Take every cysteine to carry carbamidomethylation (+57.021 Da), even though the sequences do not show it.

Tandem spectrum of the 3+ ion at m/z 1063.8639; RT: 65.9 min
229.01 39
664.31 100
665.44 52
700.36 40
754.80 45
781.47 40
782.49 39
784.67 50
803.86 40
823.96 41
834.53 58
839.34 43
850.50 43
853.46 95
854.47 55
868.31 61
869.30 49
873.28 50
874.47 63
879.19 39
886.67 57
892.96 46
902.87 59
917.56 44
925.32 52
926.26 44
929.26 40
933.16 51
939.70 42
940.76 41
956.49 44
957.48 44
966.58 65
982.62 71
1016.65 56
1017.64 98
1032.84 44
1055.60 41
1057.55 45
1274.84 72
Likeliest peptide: none found
Observed mass: 3188.570 Da

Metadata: Organism(s): Homo sapiens. Conditions of this sample: strain: HEK293T; material: cells; treatment: biotin; extract: streptavidin pull-down of biotinylated proteins. Digestion was done with trypsin. Fragmentation by HCD; spectra measured on Orbitrap Fusion. Expect fragment mass errors of up to 0.5 m/z.